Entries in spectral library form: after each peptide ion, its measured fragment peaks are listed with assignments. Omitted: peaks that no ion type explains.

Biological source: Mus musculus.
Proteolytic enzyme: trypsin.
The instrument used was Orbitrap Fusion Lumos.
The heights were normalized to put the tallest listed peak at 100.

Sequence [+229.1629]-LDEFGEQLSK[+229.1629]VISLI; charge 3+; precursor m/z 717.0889
101.071 10 Q immonium
102.055 18 E immonium
120.081 33 F immonium
173.128 21 int LS-CO
187.071 19 int GE
201.123 18 int LS
230.170 100 tag ion
240.098 8 int EQ-H2O
245.185 8 y2
258.108 7 int EQ
343.254 10 b1
445.297 17 y4
458.281 17 b2
544.366 19 y5
587.324 50 b3
657.449 17 int LSK[+229.1629]V
706.398 7 a4
734.392 46 b4
791.413 53 b5
794.942 11 b10-NH3^2+
803.448 38 b10^2+
803.949 49 b10^2+ isotope
852.982 26 b11^2+
853.483 36 b11^2+ isotope
892.463 8 a6
901.626 6 y6
902.631 6 y6 isotope
909.525 13 b12^2+
920.455 43 b6
944.034 12 b13-H2O^2+
944.535 26 b13-NH3^2+
988.660 14 y7
1048.514 39 b7
Estimated probability: 99%

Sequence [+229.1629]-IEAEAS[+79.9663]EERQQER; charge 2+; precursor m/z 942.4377
175.119 4 y1
230.170 8 tag ion
315.259 4 a1
343.254 4 b1
444.301 1 a2
472.296 5 b2
543.333 3 b3
560.278 2 y4
644.381 1 a4
657.805 2 y11-H3PO4^2+
672.376 7 b4
716.379 2 y5
743.413 4 b5
806.392 4 b12-H3PO4^2+
812.434 2 b6-H3PO4
845.421 2 y6
893.448 100 precursor-H3PO4^2+
1043.484 2 y8-H3PO4
1070.518 2 b8-H3PO4
1114.522 2 y9-H3PO4
1314.600 2 y11-H3PO4
1443.642 1 y12-H3PO4
Estimated probability: 99%

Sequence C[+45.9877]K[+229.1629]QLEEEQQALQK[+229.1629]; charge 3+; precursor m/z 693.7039
101.071 12 Q immonium
102.055 13 E immonium
230.170 42 tag ion
240.097 18 int EQ-H2O
241.081 15 int EE-H2O
243.134 10 int LE
257.124 5 int QQ
258.108 8 int EQ
259.092 9 int EE
318.164 5 b3^2+
376.275 89 y1
486.323 8 y2-H2O
487.307 27 y2-NH3
503.748 11 b6^2+
504.334 100 y2
507.261 15 b2
568.271 11 b7^2+
568.771 13 b7^2+ isotope
617.418 97 y3
618.295 9 b3-NH3
623.294 6 b8-H2O^2+
623.793 8 b8-H2O^2+ isotope
632.299 19 b8^2+
635.320 23 b3
687.818 9 b9-NH3^2+
688.031 8 precursor-NH3^3+
688.454 84 y4
696.328 10 b9^2+
696.829 12 b9^2+ isotope
720.409 6 a4
723.336 6 b10-NH3^2+
748.404 19 b4
799.487 19 y5-NH3
816.513 29 y5
859.435 6 b5-H2O
877.446 24 b5
927.546 9 y6-NH3
944.570 9 y6
988.479 6 b6-H2O
1006.488 18 b6
1135.530 16 b7
1263.587 7 b8
Estimated probability: 99%

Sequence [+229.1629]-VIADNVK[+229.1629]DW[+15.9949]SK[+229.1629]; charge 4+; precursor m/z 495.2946
230.170 100 tag ion
324.190 6 y3-H2O^2+
329.239 20 b1
376.276 46 y1
442.323 35 b2
463.308 64 y2
473.292 16 int K[+229.1629]D
513.359 23 b3
560.331 15 y5-H2O^2+
569.337 59 y5^2+
591.368 6 b7-NH3^2+
599.882 17 b7^2+
618.871 7 y6^2+
628.387 42 b4
648.883 7 b8-NH3^2+
657.395 46 b8^2+
665.382 13 y3
675.893 5 y7^2+
724.419 5 b5-H2O
742.430 54 b5
762.397 6 y4-H2O
780.409 22 y4
Estimated probability: 90%

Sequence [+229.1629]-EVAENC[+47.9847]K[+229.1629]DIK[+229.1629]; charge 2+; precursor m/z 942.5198
230.169 67 tag ion
331.217 9 a1
359.212 54 b1
376.275 100 y1
430.285 16 a2
458.280 51 b2
473.291 21 int K[+229.1629]D
489.359 68 y2
529.317 25 b3
586.375 7 y3-H2O
604.386 50 y3
624.285 7 int C[+47.9847]K[+229.1629]D
630.365 7 a4
658.360 32 b4
738.327 7 int NC[+47.9847]K[+229.1629]D
772.403 37 b5
933.514 11 precursor-H2O^2+
934.007 24 precursor-NH3^2+
961.643 51 y4
1112.638 11 y5
1226.680 11 y6
1280.652 6 b7
1355.719 8 y7
1395.682 39 b8
1426.760 12 y8
1480.771 6 a9
1508.769 10 b9
Estimated probability: 90%